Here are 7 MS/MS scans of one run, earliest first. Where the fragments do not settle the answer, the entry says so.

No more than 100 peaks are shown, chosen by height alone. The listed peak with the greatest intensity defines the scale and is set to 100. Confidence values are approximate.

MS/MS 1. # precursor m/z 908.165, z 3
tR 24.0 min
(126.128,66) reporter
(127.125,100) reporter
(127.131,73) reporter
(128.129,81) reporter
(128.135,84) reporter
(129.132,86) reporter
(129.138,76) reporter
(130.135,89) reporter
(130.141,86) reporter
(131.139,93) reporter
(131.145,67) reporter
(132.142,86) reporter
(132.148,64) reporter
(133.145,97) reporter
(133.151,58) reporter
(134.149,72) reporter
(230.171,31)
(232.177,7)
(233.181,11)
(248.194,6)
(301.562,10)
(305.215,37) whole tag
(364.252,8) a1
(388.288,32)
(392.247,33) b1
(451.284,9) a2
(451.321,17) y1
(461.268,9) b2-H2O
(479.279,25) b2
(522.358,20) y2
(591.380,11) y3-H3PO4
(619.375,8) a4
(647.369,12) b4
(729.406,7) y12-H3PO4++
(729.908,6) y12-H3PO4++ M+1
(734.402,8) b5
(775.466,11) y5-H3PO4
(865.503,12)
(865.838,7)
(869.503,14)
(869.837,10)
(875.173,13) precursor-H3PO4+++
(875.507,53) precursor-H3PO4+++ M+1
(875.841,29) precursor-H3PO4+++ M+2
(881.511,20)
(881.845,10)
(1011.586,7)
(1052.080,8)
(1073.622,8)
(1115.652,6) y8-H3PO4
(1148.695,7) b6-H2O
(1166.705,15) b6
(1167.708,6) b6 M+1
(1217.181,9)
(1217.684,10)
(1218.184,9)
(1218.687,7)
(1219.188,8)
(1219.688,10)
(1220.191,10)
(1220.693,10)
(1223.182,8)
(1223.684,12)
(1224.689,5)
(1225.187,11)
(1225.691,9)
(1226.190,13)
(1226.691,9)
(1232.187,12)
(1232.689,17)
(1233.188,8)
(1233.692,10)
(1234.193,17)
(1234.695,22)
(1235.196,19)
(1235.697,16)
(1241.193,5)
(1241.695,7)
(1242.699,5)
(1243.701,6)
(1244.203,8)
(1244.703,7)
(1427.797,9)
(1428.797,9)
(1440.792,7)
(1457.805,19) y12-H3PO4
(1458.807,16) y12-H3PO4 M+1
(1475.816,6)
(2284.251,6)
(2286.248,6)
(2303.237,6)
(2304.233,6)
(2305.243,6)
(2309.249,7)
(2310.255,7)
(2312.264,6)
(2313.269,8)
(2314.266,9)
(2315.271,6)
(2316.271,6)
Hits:
1. (tmtpro)-SSPASK(tmtpro)PGSTPSRPSS(ph)AK(tmtpro) isolated at M+1 95%
Modifications: a TMTpro tag on the N-terminus, a TMTpro tag on K6, phosphorylation on S16 and a TMTpro tag on K18

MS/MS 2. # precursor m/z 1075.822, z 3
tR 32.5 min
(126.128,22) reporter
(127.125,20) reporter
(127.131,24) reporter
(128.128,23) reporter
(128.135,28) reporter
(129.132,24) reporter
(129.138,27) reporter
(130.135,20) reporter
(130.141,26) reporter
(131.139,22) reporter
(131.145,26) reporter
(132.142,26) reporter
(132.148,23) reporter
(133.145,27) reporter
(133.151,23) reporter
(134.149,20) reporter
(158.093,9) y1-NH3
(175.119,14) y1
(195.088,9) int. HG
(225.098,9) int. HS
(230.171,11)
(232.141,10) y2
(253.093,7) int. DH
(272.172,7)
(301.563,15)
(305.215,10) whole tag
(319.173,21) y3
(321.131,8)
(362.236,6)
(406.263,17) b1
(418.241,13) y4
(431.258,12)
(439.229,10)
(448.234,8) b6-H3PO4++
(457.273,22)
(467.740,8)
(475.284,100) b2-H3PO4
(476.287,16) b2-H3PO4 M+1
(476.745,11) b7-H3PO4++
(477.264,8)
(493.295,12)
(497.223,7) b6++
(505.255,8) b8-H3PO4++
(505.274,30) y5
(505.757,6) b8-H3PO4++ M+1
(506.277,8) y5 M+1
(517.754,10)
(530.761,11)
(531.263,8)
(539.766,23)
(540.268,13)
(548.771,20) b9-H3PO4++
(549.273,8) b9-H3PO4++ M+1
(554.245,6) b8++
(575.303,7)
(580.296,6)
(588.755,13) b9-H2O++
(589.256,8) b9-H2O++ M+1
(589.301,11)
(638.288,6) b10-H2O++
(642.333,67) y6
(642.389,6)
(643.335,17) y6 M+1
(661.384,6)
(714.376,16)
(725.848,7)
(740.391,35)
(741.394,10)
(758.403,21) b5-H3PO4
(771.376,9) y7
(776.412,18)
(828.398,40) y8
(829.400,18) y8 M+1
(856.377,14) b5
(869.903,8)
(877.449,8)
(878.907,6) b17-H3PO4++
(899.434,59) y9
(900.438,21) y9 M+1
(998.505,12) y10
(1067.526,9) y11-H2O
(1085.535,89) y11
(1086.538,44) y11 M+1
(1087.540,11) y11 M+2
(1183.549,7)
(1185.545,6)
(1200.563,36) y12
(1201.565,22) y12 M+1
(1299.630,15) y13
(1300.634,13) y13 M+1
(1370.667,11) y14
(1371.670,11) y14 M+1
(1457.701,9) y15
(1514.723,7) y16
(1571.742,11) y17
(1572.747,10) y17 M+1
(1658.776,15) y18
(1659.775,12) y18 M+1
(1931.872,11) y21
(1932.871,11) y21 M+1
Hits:
1. (tmtpro)-TS(ph)PADHGGSVGSESGGSAVDSVAGEHSVSGR isolated at M+1 95%
Modifications: a TMTpro tag on the N-terminus and phosphorylation on S2

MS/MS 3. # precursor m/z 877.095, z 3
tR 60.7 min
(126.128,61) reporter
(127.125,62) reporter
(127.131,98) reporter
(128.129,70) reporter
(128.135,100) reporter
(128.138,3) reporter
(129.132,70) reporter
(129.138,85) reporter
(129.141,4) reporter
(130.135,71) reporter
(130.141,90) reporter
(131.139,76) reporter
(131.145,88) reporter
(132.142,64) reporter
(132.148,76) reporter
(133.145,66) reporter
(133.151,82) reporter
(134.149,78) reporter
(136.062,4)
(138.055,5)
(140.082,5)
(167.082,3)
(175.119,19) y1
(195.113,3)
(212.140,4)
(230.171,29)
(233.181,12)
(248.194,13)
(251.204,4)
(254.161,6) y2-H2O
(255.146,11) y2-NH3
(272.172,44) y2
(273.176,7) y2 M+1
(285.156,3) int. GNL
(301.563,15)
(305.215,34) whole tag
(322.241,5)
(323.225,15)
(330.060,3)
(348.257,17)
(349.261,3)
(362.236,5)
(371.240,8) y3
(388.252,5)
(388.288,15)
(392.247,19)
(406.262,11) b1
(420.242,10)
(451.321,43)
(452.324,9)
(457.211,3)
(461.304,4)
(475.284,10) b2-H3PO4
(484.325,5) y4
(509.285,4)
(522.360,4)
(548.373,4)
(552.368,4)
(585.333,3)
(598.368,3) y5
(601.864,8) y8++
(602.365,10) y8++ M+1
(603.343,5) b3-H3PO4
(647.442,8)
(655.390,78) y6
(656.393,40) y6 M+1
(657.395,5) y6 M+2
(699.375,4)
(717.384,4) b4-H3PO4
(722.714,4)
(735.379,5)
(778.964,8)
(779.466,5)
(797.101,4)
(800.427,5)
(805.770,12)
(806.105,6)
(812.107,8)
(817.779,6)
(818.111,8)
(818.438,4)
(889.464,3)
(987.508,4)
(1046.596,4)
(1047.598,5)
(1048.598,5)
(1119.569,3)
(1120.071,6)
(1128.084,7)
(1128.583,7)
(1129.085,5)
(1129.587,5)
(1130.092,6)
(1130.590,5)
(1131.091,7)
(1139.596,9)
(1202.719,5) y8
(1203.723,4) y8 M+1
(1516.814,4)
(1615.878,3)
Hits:
1. (tmtpro)-TS(ph)QNTVES(ph)DK(tmtpro)DGNLVPR isolated at M+1 80%
2. (tmtpro)-TS(ph)QNT(ph)VESDK(tmtpro)DGNLVPR isolated at M+1 15%

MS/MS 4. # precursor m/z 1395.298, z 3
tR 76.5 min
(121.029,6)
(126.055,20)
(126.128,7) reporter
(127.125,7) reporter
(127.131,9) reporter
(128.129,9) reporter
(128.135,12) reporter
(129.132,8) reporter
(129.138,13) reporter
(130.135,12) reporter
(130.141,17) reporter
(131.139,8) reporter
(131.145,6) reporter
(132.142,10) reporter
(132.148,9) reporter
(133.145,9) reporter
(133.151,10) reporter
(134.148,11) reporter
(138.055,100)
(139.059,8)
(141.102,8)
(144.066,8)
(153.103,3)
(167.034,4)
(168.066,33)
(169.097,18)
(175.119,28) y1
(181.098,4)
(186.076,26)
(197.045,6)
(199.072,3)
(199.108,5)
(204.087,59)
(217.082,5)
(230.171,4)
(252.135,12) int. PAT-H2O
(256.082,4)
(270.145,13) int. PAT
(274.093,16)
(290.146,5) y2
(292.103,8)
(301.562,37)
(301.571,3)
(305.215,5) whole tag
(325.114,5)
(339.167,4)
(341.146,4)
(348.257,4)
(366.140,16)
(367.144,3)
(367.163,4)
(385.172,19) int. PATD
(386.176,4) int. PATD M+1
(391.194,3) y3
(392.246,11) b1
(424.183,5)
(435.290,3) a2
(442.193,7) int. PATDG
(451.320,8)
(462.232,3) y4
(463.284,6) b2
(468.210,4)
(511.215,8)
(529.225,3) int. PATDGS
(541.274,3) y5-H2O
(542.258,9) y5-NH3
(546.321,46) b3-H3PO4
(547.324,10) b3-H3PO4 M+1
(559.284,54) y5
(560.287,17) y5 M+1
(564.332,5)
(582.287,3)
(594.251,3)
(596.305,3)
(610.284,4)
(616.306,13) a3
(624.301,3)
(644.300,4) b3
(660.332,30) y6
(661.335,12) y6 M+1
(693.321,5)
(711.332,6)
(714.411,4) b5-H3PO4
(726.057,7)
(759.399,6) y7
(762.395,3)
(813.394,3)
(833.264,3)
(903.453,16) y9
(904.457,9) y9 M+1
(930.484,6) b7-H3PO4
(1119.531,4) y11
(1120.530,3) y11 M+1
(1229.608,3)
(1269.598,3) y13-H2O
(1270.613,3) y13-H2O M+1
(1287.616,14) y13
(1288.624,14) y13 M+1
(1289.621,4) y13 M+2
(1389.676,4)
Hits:
1. (tmtpro)-SAT(ph)PATDGSAT(ph)PATDGSVTPATDGSITPATDGSVTPATDR isolated at M+2 5%
2. (tmtpro)-SATPAT(ph)DGSAT(ph)PATDGSVTPATDGSITPATDGSVTPATDR isolated at M+2 5%
3. (tmtpro)-SAT(ph)PATDGSATPATDGSVT(ph)PATDGSITPATDGSVTPATDR isolated at M+2 5%
4. (tmtpro)-SATPAT(ph)DGSATPATDGSVT(ph)PATDGSITPATDGSVTPATDR isolated at M+2 5%

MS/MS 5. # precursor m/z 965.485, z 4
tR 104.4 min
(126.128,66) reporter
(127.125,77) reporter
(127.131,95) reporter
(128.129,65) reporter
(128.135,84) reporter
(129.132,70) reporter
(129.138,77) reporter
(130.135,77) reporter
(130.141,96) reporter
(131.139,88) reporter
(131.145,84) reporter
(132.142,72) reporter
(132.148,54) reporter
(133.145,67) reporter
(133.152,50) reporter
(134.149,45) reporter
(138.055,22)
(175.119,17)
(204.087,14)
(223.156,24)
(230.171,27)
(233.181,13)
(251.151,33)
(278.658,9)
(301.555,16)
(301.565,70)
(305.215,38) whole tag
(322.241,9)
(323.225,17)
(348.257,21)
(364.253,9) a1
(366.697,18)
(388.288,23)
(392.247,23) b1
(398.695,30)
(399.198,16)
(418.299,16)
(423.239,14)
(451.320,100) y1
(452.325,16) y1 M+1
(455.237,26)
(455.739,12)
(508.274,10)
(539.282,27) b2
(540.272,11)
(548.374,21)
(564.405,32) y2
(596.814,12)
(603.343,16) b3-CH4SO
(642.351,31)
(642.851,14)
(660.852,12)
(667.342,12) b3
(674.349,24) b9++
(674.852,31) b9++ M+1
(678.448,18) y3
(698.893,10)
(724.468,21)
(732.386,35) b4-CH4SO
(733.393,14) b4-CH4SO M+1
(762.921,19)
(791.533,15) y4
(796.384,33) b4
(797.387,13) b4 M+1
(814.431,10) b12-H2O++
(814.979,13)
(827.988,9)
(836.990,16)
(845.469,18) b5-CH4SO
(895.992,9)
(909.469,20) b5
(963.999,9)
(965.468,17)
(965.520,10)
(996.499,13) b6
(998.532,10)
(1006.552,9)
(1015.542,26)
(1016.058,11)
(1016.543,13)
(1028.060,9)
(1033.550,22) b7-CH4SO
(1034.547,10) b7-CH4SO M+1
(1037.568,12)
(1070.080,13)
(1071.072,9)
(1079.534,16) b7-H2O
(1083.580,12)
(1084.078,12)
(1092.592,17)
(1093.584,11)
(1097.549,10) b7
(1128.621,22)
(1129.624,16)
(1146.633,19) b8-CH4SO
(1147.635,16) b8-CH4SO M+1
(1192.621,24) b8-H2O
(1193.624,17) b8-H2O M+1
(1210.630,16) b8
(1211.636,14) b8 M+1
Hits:
1. (tmtpro)-SM(ox)QELSTLHIQGSEQPS(ph)LTTS(ph)RSSLNLK(tmtpro) isolated at M+2 10%
2. (tmtpro)-SM(ox)QELSTLHIQGSEQPS(ph)LTTSRSS(ph)LNLK(tmtpro) isolated at M+2 10%
3. (tmtpro)-SM(ox)QELSTLHIQGS(ph)EQPSLTTS(ph)RSSLNLK(tmtpro) isolated at M+2 5%
4. (tmtpro)-SM(ox)QELSTLHIQGS(ph)EQPSLTTSRSS(ph)LNLK(tmtpro) isolated at M+2 5%

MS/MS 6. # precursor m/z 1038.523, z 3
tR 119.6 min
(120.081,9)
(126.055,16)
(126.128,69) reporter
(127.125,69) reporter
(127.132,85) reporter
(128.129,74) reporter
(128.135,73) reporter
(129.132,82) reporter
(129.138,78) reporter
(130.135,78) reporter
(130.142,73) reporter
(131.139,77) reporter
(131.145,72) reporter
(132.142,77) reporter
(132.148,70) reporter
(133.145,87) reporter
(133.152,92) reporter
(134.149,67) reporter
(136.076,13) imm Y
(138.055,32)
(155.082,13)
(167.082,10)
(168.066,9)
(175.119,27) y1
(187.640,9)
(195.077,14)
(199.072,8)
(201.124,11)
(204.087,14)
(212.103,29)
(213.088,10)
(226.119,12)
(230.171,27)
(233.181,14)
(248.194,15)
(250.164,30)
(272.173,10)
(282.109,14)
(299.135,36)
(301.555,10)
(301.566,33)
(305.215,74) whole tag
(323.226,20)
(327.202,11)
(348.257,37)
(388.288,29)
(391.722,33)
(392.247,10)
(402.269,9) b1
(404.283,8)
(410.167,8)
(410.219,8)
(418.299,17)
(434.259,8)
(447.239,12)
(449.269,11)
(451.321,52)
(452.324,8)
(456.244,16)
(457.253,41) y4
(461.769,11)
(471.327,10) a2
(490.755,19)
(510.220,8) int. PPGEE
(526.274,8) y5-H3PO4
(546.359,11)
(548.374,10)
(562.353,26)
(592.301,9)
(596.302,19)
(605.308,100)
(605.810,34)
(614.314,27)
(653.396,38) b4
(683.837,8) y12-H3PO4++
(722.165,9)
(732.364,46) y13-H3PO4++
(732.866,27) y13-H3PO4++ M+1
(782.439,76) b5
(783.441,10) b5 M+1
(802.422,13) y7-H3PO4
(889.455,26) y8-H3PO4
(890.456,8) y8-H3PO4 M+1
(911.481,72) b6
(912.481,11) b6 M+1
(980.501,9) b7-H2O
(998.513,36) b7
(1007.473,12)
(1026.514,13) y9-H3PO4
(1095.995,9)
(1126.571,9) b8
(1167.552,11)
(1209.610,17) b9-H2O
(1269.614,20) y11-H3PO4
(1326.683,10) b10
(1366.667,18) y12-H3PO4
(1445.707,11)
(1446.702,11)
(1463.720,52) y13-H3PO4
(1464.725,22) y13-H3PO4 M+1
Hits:
1. (tmtpro)-PPPGEESQTVILPPGWHSYLS(ph)PQGR 99%
Modifications: a TMTpro tag on the N-terminus and phosphorylation on S21

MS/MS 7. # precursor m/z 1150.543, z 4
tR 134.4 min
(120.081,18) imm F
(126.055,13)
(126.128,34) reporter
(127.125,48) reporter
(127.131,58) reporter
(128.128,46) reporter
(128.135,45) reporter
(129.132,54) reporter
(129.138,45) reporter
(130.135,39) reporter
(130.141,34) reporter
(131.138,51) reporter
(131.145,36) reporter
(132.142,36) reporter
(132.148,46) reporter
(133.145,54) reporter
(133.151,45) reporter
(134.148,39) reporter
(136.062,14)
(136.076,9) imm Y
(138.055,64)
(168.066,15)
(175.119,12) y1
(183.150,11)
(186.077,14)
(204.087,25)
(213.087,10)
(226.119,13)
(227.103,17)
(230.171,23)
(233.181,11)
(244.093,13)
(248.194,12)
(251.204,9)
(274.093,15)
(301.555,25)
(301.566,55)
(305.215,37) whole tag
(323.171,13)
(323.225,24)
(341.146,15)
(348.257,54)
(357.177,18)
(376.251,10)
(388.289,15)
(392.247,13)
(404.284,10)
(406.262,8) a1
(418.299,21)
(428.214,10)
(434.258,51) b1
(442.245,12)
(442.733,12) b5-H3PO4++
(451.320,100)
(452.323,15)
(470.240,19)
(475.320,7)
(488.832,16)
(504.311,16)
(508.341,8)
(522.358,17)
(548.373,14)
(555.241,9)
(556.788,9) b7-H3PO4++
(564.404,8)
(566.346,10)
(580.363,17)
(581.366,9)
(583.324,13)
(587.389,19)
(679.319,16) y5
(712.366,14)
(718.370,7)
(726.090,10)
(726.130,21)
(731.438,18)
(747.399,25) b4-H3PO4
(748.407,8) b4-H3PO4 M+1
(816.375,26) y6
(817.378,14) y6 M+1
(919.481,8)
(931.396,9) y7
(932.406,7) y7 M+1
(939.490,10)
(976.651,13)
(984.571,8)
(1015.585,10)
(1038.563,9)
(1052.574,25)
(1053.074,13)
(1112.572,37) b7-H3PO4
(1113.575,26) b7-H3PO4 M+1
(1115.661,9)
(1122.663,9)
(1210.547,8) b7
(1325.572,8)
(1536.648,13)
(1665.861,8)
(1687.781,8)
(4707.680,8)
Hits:
1. (tmtpro)-EPS(ph)FHLDPPQFIENIVLPENVDFPDTYQDHNENFR isolated at M+2 85%
Modifications: a TMTpro tag on the N-terminus and phosphorylation on S3
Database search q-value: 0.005

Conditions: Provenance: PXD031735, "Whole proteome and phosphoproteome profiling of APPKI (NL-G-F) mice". Material from Mus musculus was analysed. The digest was prepared with trypsin. Acquisition details: instrument Q Exactive HF, fragmentation HCD.